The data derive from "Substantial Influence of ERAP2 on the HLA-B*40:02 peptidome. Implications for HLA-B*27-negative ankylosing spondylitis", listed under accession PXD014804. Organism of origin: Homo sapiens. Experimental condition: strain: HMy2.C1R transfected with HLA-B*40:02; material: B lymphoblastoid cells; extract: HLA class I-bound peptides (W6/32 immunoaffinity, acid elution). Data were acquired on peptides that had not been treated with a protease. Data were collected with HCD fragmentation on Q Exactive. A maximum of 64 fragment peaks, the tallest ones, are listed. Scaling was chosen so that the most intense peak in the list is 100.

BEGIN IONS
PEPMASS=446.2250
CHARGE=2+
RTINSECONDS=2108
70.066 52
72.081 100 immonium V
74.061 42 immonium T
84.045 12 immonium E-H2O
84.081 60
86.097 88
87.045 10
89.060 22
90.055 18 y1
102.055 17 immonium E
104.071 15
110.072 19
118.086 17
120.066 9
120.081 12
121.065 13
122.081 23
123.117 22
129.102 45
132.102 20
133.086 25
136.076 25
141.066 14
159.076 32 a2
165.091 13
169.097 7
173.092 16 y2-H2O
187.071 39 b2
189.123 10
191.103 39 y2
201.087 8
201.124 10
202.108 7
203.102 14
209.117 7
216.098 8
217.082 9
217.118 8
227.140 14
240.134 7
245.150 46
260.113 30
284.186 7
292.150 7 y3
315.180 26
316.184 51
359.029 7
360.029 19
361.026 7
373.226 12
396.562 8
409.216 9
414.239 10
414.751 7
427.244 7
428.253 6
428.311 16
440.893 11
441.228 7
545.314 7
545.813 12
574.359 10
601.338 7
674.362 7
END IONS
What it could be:
1. GEVTNVTTA (about even)
2. TVAAADATAT (less likely)